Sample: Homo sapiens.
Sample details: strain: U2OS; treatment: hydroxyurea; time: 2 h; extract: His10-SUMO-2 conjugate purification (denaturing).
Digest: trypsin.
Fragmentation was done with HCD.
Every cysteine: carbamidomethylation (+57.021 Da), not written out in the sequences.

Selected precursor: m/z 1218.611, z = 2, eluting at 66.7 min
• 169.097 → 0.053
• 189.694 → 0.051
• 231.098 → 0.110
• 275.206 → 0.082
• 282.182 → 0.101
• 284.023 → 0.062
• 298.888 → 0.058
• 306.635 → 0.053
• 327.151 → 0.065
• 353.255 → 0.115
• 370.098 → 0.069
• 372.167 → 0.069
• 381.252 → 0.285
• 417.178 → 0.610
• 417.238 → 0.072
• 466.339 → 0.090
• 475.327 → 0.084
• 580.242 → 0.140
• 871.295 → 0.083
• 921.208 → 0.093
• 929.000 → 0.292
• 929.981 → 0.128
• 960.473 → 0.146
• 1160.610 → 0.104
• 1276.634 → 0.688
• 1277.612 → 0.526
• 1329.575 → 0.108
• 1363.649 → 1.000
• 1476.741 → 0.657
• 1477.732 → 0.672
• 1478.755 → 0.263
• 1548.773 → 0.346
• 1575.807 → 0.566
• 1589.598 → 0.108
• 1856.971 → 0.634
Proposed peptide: TEWYPALVISPSCNDDITVKK 90%
Modified residues: only the fixed ones
Elemental formula: C109H170N26O35S
Calculated monoisotopic mass: 2435.2043 Da
Cleavages seen: 9 of 20
Protein's organism: Homo sapiens
Explained peaks: internal PA (169.097), b2+ (231.098), y2+ (275.206), internal PAL (282.182), internal PALV (381.252), b3+ (417.178), y4+ (475.327), b4+ (580.242), y17++ (929.000), b8+ (960.473), b10+ (1160.610), y11+ (1276.634), y12+ (1363.649), y13+ (1476.741), y13+ isotope (1477.732), y14+ (1575.807), y17+ (1856.971)